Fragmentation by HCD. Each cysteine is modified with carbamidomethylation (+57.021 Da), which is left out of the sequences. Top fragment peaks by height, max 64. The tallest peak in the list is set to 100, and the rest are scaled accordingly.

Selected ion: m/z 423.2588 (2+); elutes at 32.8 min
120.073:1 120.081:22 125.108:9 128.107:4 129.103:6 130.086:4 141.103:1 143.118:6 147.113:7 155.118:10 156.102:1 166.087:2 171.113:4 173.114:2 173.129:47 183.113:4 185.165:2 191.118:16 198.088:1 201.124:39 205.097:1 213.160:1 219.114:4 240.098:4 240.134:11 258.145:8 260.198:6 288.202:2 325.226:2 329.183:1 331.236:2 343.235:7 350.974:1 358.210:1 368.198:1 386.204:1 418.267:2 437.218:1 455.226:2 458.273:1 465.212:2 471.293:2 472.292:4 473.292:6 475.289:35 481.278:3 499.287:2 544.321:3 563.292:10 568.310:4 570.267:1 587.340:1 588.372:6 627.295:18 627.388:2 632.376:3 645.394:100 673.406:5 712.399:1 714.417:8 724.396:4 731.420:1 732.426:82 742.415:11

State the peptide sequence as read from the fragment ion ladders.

The precursor sits at m/z 423.2588 with charge 2+, so the neutral mass is 844.503 Da.

y ions read from the C-terminal end; the starting point is water plus a proton (19.018):
y1 147.113: +128.095 = K
y2 260.198: +113.085 = L/I
y3 331.236: +71.038 = A
y4 418.267: +87.031 = S
y5 475.289: +57.022 = G
y6 588.372: +113.083 = L/I
y7 645.394: +57.022 = G
y8 732.426: +87.032 = S
Remainder from the last y ion to MH+: 113.08 = L/I

b series from the N-terminal end, starting value H+ (1.007):
b2 201.124: +200.117 = a gap (could be L/I + S, or T + V, in either order)
b3 258.145: +57.021 = G

Answer: the peptide is LSGLGSALK, with calculated mass 844.502 Da. Note that the steps do not separate L from I.

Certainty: 99%
Peak annotations: y1-18 129.103 | y1-17 130.086 | int GL-28 143.118 | y1 147.113 | int GL 171.113 | a2 173.129 | b2-18 183.113 | b2 201.124 | b3-18 240.134 | b3 258.145 | y2 260.198 | int LGSA 329.183 | y3 331.236 | y4 418.267 | y5 475.289 | b7-18 568.310 | y6 588.372 | y7-18 627.388 | y7 645.394 | y8-18 714.417 | y8 732.426